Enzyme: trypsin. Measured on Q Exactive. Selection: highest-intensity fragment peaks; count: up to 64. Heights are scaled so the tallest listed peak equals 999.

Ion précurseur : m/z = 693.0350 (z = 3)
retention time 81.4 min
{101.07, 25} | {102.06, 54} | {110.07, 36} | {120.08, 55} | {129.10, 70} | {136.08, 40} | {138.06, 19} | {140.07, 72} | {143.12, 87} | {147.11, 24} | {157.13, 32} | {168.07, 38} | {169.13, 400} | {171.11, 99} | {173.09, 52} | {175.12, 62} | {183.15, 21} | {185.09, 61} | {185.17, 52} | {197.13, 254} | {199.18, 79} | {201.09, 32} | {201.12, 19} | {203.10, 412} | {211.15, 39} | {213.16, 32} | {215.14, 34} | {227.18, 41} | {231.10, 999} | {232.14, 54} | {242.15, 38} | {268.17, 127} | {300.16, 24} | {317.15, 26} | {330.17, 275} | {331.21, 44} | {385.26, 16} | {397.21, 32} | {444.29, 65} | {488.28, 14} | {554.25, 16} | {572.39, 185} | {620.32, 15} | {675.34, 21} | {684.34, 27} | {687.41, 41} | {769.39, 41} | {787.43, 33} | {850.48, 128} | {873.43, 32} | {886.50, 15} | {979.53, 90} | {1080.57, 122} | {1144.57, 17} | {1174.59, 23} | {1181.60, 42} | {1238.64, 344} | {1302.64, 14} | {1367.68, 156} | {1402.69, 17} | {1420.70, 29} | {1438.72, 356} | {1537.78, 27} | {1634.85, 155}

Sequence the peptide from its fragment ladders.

The precursor is at m/z 693.0350, its charge is 3+, and its neutral mass is 2076.083 Da.

y-ion series, C-terminus onward, starting at 19.018 (water plus a proton):
y1 175.12: +156.10 = R
y2 232.14: +57.02 = G
y3 331.21: +99.07 = V
y4 444.29: +113.08 = L/I
y5 572.39: +128.10 = K
y6 687.41: +115.02 = D
y7 850.48: +163.07 = Y
y8 979.53: +129.05 = E
y9 1080.57: +101.04 = T
y11 1238.64: +158.07 = a gap that may be A + S, or G + T (this step gives no order)
y12 1367.68: +129.04 = E
y13 1438.72: +71.04 = A
y14 1537.78: +99.06 = V
y15 1634.85: +97.07 = P
Delta mass, final y ion to intact peptide (MH+): 442.24 = a stretch of undetermined residues

The b ladder begins at 1.007 (a proton) and is read from the N-terminus:
b2 231.10: +230.09 = a gap that may be E + T, or M + V (this step gives no order)
b3 330.17: +99.07 = V

b 330.17 plus y 1634.85 differs from the neutral mass plus two protons by 113.08 = L/I

The steps fix [230.09]VLPVAE[158.07]TEYDKLVGR, where a mass stands for residues that they leave open. Any L could be I.

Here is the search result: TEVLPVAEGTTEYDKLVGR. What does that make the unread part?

230.09 = TE (calculated 230.090)
158.07 = GT (calculated 158.069)
Whole peptide: calculated 2076.074 Da, measured 2076.083.

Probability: 0.99
Identified fragments:
ion	m/z
imm E	102.06
imm Y	136.08
internal VA-CO	143.12
internal PV-CO	169.13
internal VA	171.11
internal AE-CO	173.09
y1	175.12
internal LP-CO	183.15
internal VL-CO	185.17
internal PV	197.13
internal AE	201.09
a2	203.10
internal LP	211.15
internal VL	213.16
b2	231.10
y2	232.14
internal PVA	268.17
internal VAE	300.16
b3	330.17
y3	331.21
internal PVAE	397.21
y4	444.29
y5	572.39
y12-H2O(2+)	675.34
y12(2+)	684.34
y6	687.41
y14(2+)	769.39
y7	850.48
y8	979.53
y9	1080.57
y11	1238.64
y12	1367.68
y13-H2O	1420.70
y13	1438.72
y14	1537.78
y15	1634.85